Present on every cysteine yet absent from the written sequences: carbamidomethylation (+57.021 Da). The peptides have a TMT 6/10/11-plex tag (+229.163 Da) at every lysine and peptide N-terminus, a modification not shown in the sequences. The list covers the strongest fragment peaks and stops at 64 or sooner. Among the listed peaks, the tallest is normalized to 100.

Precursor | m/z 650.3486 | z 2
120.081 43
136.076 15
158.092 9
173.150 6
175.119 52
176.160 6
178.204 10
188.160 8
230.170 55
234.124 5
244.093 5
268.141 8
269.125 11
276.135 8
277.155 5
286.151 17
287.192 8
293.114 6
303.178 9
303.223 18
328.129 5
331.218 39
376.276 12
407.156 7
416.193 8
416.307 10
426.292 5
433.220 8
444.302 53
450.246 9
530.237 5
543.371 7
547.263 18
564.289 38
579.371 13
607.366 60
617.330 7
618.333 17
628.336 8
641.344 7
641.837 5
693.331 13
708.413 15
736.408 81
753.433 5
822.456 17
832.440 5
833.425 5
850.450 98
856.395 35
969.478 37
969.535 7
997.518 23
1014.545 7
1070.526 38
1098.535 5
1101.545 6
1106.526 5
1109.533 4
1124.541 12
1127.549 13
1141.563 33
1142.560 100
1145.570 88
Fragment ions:
120.081,immonium F
136.076,immonium Y
158.092,y1-NH3
175.119,y1
230.170,intact tag
244.093,EN internal
276.135,FQ internal
277.155,LY internal
286.151,y2-NH3
293.114,YE internal
303.178,y2
303.223,a1
331.218,b1
407.156,YEN internal
416.307,a2
426.292,b2-H2O
433.220,y3-NH3
444.302,b2
450.246,y3
547.263,y4-NH3
564.289,y4
579.371,a3
607.366,b3
641.344,precursor-H2O++
641.837,precursor-NH3++
693.331,y5
708.413,a4
736.408,b4
822.456,a5
832.440,b5-H2O
833.425,b5-NH3
850.450,b5
856.395,y6
969.478,y7
997.518,b6
Top candidate: TLYENFQR
Confidence: 99%
Next best: -
Elemental formula: C56[13C]4H91N14[15N]O17
Bond coverage: 7 of 7
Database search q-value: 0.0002
Precursor neutral mass: 1298.683 Da

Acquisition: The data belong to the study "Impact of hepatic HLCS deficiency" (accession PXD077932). Organism(s): Mus musculus. Conditions of this sample: run type: fraction series; material: liver; genotype: Hlcs floxed; time: 24 h fasted; tmt mix: eGFP-injected control and iCre-injected Hlcs liver knockout; fraction: 2. The peptides result from digestion with trypsin. Tandem mass spectra were obtained on Orbitrap Fusion Lumos by means of HCD fragmentation.